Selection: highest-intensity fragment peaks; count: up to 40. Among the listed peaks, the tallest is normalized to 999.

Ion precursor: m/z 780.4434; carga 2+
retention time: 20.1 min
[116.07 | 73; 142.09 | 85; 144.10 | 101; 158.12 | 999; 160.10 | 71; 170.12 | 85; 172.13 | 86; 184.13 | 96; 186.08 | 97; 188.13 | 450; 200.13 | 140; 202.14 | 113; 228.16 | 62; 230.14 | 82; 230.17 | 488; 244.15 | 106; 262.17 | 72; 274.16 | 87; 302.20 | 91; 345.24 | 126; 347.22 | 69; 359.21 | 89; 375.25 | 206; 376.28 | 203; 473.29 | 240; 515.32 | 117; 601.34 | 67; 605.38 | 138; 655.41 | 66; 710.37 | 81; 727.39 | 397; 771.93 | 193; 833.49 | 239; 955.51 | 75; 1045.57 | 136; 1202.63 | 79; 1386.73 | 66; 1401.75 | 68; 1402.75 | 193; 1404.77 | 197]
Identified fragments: {"y1": 376.28, "y3": 605.38, "y5": 833.49, "y7": 1045.57, "y8^2+": 601.34, "b1": 359.21, "b2": 515.32, "b4": 727.39, "b6": 955.51, "b4-NH3": 710.37, "prec-NH3^2+": 771.93, "intact tag": 230.17}
Peptide: (tmt)-ERPDVETQK(tmt)
Conf.: secure, 99%
Runners-up: nothing close
Modified residues: a TMT 6/10/11-plex tag on the N-terminus and a TMT 6/10/11-plex tag on K9
Molecular formula: C61[13C]8H116N16[15N]2O22
Calculated monoisotopic mass: 1558.8721 Da
Precursor mass error: +0.1 ppm
Matched intensity: 35%
Cleavages seen: 5 of 8
Species: Mus musculus
Stretches of unproven order: P3-D4, V5-E6, T7-Q8

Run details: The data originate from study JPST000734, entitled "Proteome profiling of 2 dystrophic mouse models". The sample is from Mus musculus. The sample: strain: C57BL/6 background; material: tibialis anterior muscle; health: mixed: healthy and Duchenne muscular dystrophy models; time: 16 weeks of age; multiplexed genotypes: wild type, mdx, mdx52 (3 mice each); fraction: IEF fraction 56. Proteins were cut into peptides with trypsin. MS2 spectra: HCD, acquired on Q Exactive.